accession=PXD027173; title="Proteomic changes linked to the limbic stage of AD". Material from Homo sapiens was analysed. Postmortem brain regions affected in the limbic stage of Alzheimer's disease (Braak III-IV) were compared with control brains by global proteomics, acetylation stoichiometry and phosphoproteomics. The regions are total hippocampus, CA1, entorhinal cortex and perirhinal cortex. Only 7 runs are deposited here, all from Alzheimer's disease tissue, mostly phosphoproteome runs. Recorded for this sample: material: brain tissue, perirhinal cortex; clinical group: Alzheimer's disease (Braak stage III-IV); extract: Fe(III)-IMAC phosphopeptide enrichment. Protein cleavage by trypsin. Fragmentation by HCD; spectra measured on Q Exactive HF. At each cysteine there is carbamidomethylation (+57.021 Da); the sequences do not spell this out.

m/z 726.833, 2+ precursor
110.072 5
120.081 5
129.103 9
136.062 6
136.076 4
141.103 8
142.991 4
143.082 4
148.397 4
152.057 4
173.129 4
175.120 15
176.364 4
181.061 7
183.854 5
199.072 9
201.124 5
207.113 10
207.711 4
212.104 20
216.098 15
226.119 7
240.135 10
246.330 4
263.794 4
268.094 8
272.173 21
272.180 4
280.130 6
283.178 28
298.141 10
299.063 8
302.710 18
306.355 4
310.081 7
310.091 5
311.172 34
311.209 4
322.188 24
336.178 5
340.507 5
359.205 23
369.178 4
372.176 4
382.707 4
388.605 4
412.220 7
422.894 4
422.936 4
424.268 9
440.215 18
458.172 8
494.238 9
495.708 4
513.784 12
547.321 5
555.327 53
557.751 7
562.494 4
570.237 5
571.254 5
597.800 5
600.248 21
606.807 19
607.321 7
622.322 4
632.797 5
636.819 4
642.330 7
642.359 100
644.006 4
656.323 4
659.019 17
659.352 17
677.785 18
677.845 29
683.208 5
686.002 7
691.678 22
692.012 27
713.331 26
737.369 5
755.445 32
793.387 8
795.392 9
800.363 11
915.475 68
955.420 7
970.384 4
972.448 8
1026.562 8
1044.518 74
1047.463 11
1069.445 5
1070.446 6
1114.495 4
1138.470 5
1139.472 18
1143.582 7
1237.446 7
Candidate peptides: {"AAS(ph)VECISPVSPR": "almost certain"}
PTMs: phosphorylation on S3
Formula: C57H98N17O23PS
Monoisotopic mass: 1451.6480 Da
Intensity explained: 50%
Bonds covered: 10 of 12
From protein: SHC-transforming protein 3 (SHC3, Q92529)
Species: Homo sapiens
Measured neutral mass: 1451.651 Da
Residues the ladder does not order: P9-V10
Matched peaks:
- 642.36: y6+
- 1044.52: y9+
- 915.48: y8+
- 555.33: y5+
- 311.17: b4-H3PO4+
- 755.45: y7+
- 677.85: precursor-H3PO4++
- 713.33: b7-H3PO4+
- 359.21: y3+
- 272.17: y2+
- 600.25: b6-H3PO4+
- 212.10: b3-H3PO4+
- 606.81: y11-H3PO4++
- 440.22: b5-H3PO4+
- 175.12: y1+
- 800.36: b8-H3PO4+
- 1143.58: y10+
- 310.08: b3+
- 642.33: y12-H3PO4++
- 201.12: internal IS
- 173.13: internal IS-CO
- 143.08: b2+